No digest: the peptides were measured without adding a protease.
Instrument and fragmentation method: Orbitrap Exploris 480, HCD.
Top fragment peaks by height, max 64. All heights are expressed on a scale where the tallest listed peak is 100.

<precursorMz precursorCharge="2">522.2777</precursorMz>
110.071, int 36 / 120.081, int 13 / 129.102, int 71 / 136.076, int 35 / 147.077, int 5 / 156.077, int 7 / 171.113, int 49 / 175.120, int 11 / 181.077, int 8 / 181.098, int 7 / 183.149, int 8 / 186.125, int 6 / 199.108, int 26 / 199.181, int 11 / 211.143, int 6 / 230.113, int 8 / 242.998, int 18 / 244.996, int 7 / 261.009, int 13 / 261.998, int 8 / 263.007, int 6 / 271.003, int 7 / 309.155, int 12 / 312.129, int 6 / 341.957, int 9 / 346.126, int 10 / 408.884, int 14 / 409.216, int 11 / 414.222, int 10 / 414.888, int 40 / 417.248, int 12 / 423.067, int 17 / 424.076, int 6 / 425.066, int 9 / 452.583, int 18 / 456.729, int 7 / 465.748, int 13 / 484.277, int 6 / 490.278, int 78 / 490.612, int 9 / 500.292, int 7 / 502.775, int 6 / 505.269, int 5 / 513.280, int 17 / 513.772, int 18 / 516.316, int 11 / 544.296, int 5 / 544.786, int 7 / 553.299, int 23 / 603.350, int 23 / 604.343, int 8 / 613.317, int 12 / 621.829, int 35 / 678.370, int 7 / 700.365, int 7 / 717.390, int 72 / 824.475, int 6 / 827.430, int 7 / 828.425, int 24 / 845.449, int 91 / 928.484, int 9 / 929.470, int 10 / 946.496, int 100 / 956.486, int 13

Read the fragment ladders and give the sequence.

The precursor at m/z 522.2777, charge 2+, has a neutral mass of 1042.541 Da.

y-ion series, C-terminus onward, starting at 19.018 (water plus a proton):
y? 417.248: +398.230 = an unresolved gap
y? 516.316: +99.068 = V
y? 603.350: +87.034 = S
y? 717.390: +114.040 = N
y? 845.449: +128.059 = Q
y? 946.496: +101.047 = T
Last y ion to whole peptide (MH+): 97.05 = P

Putting the steps together: PTQNSV<398.230>. This is not a full sequence.

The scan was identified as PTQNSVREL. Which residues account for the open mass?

REL accounts for the 398.230 gap (calc. 398.228).
The peptide's calculated mass is 1042.541 Da.

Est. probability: 0.99
Labelled peaks:
946.496  y(8)
845.449  y(7)
717.390  y(6)
171.113  a(2)
199.108  b(2)
828.425  y(7)-NH3
603.350  y(5)
309.155  b(3)-H2O
417.248  y(3)
516.316  y(4)
414.222  y(7)-H2O^2+
929.470  y(8)-NH3
928.484  y(8)-H2O
230.113  int. TQ
181.098  b(2)-H2O
827.430  y(7)-H2O
700.365  y(6)-NH3
456.729  b(8)^2+